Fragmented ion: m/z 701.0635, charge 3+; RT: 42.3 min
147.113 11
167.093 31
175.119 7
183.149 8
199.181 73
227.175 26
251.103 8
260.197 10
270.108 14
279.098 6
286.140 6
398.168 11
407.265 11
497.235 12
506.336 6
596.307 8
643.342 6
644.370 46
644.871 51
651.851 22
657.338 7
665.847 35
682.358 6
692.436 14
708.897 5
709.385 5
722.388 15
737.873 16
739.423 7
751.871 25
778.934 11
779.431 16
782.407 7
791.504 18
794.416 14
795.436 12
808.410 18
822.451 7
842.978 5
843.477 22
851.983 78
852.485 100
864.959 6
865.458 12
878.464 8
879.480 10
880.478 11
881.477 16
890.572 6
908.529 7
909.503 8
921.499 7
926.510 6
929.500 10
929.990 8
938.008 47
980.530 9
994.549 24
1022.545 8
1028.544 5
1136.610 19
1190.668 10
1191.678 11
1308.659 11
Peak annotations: y(1) = 147.113, y(2) = 260.197, y(7) = 908.529, y(14)++ = 851.983, y(15)++ = 909.503, y(16)++ = 938.008, y(17)++ = 994.549, b(2) = 227.175, b(15)++ = 864.959, b(16)++ = 921.499, y(14)-H2O++ = 842.978, y(14)-NH3++ = 843.477, y(16)-NH3++ = 929.500, b(12)-H2O++ = 644.871, a(2) = 199.181, GDP internal = 270.108, LGD internal = 286.140, y(14)++ isotope = 852.485, b(15)++ isotope = 865.458
Leading candidate: ILGDPEALRDLLNNH(cam)ILK
Est. probability: 70%
Other candidates: -
Precursor neutral mass: 2100.169 Da

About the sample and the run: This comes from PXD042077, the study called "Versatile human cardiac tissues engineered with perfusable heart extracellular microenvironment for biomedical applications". Sample source (organism): Sus scrofa domesticus. Experimental condition: material: decellularized heart extracellular matrix hydrogel. Cleavage enzyme: trypsin. The measurements used Q Exactive HF as the mass spectrometer and HCD for fragmentation.